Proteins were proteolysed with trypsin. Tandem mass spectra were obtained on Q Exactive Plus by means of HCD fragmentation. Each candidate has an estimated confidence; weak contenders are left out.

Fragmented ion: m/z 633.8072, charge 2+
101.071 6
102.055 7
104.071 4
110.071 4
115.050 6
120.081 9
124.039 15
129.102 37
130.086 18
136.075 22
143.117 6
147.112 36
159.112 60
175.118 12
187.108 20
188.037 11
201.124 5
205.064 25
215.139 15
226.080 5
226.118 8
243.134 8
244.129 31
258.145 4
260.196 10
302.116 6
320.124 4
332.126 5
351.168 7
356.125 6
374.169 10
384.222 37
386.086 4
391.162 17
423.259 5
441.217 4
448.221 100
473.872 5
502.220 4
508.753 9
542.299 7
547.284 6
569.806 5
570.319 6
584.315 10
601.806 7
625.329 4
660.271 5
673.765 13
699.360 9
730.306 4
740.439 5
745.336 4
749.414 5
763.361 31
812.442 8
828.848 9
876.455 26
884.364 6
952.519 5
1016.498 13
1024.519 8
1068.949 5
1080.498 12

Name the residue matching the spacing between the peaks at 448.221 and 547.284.
The residue matching the gap of 99.063 is valine (V), residue mass 99.068.

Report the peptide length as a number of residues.
The peptide has 12 residues.

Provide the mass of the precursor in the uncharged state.
The expression (m/z − 1.00728) × 2 evaluates to 1265.600 Da.

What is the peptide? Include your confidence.
SVGM[Oxidation]IESVPGM[Oxidation]K
Confidence in the match: 99%

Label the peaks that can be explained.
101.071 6 none
102.055 7 imm E
104.071 4 none
110.071 4 none
115.050 6 none
120.081 9 none
124.039 15 none
129.102 37 y1-H2O
130.086 18 y1-NH3
136.075 22 none
143.117 6 none
147.112 36 y1
159.112 60 a2
175.118 12 none
187.108 20 b2
188.037 11 none
201.124 5 none
205.064 25 int GM[Oxidation]
215.139 15 int IE-CO
226.080 5 none
226.118 8 b3-H2O
243.134 8 int IE
244.129 31 b3
258.145 4 none
260.196 10 none
302.116 6 int PGM[Oxidation]
320.124 4 none
332.126 5 none
351.168 7 y3
356.125 6 none
374.169 10 none
384.222 37 y4-CH4SO
386.086 4 none
391.162 17 b4
423.259 5 none
441.217 4 none
448.221 100 y4
473.872 5 none
502.220 4 none
508.753 9 none
542.299 7 none
547.284 6 y5
569.806 5 none
570.319 6 y6-CH4SO
584.315 10 none
601.806 7 prec-CH4SO^2
625.329 4 none
660.271 5 none
673.765 13 none
699.360 9 y7-CH4SO
730.306 4 none
740.439 5 none
745.336 4 none
749.414 5 none
763.361 31 y7
812.442 8 none
828.848 9 none
876.455 26 y8
884.364 6 none
952.519 5 none
1016.498 13 y10-CH4SO
1024.519 8 none
1068.949 5 none
1080.498 12 y10

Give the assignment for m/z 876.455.
The peak at m/z 876.455 comes from y8, that is, the last 8 residues (IESVPGMK), charge 1+.

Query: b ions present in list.
b2, b3 and b4.